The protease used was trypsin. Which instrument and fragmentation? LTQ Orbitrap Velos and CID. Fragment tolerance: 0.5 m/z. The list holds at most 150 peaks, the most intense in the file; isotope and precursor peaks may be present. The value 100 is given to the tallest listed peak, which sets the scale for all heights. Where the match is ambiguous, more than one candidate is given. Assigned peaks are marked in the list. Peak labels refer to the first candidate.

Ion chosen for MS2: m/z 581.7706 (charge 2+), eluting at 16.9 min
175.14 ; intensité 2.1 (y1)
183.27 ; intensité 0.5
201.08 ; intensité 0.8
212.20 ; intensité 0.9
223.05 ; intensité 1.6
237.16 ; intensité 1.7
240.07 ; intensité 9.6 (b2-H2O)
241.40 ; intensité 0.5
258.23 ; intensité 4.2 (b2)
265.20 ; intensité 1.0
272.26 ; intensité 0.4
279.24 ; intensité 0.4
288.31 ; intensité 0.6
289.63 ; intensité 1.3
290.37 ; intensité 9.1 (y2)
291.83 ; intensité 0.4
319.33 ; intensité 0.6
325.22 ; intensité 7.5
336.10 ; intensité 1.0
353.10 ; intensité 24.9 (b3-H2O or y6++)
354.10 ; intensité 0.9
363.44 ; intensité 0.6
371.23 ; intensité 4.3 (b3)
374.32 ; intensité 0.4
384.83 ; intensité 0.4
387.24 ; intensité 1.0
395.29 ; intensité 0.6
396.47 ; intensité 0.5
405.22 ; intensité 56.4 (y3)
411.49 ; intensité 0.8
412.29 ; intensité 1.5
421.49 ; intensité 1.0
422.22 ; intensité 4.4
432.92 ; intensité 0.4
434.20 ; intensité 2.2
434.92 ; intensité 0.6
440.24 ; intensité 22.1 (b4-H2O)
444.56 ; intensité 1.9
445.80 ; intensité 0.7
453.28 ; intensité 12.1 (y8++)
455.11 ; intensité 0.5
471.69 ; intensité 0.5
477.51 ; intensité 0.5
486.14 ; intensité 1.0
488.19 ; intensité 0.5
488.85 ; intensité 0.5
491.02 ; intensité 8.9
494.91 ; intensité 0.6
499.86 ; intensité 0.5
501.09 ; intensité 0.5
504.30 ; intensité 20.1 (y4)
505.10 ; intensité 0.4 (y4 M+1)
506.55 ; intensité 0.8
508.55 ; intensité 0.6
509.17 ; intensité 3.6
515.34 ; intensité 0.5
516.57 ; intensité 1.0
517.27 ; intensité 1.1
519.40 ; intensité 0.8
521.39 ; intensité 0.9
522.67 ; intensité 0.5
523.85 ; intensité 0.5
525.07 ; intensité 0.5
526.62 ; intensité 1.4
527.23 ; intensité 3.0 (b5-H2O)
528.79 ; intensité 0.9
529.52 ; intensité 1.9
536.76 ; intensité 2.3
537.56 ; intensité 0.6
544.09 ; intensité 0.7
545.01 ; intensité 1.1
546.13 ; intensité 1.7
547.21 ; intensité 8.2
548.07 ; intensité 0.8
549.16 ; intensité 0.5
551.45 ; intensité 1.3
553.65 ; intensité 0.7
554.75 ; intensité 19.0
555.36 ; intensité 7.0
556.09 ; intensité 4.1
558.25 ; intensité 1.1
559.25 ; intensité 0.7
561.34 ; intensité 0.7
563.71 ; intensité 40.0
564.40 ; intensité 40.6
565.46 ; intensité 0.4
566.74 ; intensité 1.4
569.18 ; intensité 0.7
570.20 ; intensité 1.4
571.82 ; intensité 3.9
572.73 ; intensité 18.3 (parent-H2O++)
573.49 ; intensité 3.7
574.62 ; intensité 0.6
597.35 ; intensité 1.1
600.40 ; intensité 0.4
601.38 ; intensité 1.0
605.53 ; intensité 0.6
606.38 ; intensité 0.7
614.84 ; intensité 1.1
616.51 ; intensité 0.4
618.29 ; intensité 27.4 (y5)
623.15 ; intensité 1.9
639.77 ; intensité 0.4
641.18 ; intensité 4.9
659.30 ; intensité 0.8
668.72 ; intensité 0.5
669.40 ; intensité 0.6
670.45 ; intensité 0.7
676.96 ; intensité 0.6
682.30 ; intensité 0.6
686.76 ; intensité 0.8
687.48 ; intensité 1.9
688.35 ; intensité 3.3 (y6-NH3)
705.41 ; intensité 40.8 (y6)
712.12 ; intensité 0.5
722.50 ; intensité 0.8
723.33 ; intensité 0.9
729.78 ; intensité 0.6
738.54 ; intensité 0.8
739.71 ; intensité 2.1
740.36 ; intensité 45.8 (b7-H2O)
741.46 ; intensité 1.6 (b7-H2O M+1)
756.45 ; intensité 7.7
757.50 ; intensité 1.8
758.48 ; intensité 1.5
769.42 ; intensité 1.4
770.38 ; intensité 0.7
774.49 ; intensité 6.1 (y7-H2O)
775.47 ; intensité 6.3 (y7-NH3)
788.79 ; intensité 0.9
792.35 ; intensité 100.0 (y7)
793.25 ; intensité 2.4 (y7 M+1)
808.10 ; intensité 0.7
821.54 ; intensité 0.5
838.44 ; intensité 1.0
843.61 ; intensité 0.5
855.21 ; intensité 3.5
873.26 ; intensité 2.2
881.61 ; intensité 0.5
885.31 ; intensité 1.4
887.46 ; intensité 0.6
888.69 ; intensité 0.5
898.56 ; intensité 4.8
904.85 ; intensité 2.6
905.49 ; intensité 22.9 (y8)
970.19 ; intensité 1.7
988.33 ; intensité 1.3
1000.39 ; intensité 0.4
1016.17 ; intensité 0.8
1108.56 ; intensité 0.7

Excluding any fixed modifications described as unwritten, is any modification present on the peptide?
Nope.

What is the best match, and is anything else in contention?
EQISSNVDDR
P(correct): 99%

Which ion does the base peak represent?
Ion: y7. m/z: 792.35. Corresponds to the last 7 residues (SSNVDDR), charge 1+.

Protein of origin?
Beta-glucosidase cel3A (BN1708_015768, A0A0G4M7C1), residues 204 to 213 (other genes whose proteins hold it: 2).

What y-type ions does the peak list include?
y1, y2, y3, y4, y5, y6, y7 and y8.

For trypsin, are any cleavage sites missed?
No missed cleavages.